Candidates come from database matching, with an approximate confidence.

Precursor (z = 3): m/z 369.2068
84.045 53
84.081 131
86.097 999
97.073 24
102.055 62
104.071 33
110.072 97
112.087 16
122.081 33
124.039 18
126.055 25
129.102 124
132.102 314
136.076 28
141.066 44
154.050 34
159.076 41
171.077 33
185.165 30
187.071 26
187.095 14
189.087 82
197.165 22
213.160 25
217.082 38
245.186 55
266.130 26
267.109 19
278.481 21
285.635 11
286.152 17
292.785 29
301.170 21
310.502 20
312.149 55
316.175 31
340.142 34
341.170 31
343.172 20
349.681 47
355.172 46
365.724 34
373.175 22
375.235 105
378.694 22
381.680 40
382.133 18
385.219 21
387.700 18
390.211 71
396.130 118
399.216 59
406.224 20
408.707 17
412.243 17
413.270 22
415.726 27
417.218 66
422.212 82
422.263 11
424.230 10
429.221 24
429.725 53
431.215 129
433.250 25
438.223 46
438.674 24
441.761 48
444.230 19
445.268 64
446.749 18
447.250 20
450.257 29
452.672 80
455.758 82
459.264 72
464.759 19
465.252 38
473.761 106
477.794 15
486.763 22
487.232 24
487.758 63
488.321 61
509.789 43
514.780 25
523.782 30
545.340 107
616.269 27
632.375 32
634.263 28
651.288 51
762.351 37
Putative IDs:
1) SERNM(ox)KVLL (0.99)
Elemental formula: C46H84N14O15S
Calculated mass: 1104.5961 Da
Explained intensity: 47%
Bond coverage: 7 of 8
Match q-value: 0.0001
Protein match: Peptidyl-prolyl cis-trans isomerase B (PPIB, P23284)
Location: 5-13
Measured neutral mass: 1104.599 Da
Order not fixed by the main ion series: N4-M5
Matched peaks: immonium E-H2O 84.045, immonium K-NH3 84.081, immonium L/I 86.097, immonium E 102.055, immonium R-NH3 112.087, y1 132.102, int(VL-CO) 185.165, b3^2 187.095, a2 189.087, int(VL) 213.160, b2 217.082, y2 245.186, int(ER) 286.152, b3-H2O 355.172, b6^2 381.680, y7-CH4SO^2 413.270, b7-H2O^2 422.212, b7^2 431.215, y7^2 445.268, y8-CH4SO^2 477.794, b8^2 487.758, y8^2 509.789, b5 634.263, b6 762.351

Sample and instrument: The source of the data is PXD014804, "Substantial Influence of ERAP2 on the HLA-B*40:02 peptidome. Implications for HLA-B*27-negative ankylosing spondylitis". This sample is of Homo sapiens origin. Experimental condition: strain: HMy2.C1R transfected with HLA-B*40:02; material: B lymphoblastoid cells; extract: HLA class I-bound peptides (W6/32 immunoaffinity, acid elution). The peptides went into the measurement without being digested by a protease. Spectra were recorded on Q Exactive using HCD fragmentation.